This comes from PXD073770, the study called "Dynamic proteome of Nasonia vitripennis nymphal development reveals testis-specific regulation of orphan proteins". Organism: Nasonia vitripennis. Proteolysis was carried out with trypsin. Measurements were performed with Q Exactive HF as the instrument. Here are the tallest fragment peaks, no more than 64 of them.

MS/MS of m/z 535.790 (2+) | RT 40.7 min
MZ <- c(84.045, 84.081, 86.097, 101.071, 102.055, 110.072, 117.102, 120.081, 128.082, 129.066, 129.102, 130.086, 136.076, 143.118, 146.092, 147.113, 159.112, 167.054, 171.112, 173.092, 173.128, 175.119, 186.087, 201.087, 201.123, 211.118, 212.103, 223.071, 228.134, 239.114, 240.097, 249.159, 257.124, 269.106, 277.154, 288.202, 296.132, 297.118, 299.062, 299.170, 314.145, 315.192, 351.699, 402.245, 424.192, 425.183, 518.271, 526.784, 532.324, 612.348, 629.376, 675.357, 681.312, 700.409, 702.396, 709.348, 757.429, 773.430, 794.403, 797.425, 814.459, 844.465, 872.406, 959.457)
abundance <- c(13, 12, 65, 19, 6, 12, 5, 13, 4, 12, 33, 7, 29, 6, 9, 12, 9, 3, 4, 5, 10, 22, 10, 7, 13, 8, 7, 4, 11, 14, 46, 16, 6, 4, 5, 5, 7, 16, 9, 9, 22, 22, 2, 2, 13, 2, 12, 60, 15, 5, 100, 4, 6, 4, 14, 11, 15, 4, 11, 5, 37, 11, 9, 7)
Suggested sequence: QQGQPPFLR
Conf.: 0.99
Lower-ranked matches: nothing close
Modified residues: none; Formula: C48H75N15O13; Theoretical neutral mass: 1069.5669 Da; Explained intensity: 59%; Cleavages seen: 6 of 8; Order not fixed by the main ion series: P6-F7
Ions assigned:
m/z 175.119: y1
m/z 288.202: y2
m/z 532.324: y4
m/z 629.376: y5
m/z 315.192: y5^2
m/z 757.429: y6
m/z 814.459: y7
m/z 257.124: b2
m/z 314.145: b3
m/z 612.348: y5-NH3
m/z 797.425: y7-NH3
m/z 239.114: b2-H2O
m/z 240.097: b2-NH3
m/z 296.132: b3-H2O
m/z 297.118: b3-NH3
m/z 424.192: b4-H2O
m/z 101.071: a1
m/z 526.784: precursor-H2O^2
m/z 186.087: internal QG
m/z 84.045: immonium Q-NH3
m/z 86.097: immonium L/I
m/z 120.081: immonium F